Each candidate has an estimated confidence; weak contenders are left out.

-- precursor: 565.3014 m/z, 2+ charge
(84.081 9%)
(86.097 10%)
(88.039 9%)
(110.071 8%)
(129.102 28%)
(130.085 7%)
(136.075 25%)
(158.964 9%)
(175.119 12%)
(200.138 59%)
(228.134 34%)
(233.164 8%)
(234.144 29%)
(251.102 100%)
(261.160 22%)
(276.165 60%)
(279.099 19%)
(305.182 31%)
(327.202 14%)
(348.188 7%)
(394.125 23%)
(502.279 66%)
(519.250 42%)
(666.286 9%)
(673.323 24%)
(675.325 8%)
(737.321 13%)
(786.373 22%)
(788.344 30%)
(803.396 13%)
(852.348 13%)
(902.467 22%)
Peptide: NLVQAQQNSK
ID confidence: high
Alternative assignments: none
Modified residues: none; Calculated mass: 1128.5887 Da; Precursor error: -0.4 ppm; From protein: Vacuolar protein sorting-associated protein 17 (VPS17, P32913); Taxon: Saccharomyces cerevisiae; Residues whose order the peaks leave open: N1-L2, Q4-Q7, S9-K10
Peak identities: y2 (234.144), y3 (348.188), y7 (803.396), y8 (902.467), b2 (228.134), b3 (327.202), y1-H2O (129.102), y1-NH3 (130.085), y7-NH3 (786.373), a2 (200.138), K-NH3 immonium (84.081), L/I immonium (86.097)

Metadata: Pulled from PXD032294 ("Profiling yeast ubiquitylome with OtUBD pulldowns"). The sample comes from Saccharomyces cerevisiae. The sample: material: whole cell lysate, affinity pulldown eluate; medium: YPD; time: mid-exponential phase. Digestion: trypsin. Spectrometer: Q Exactive.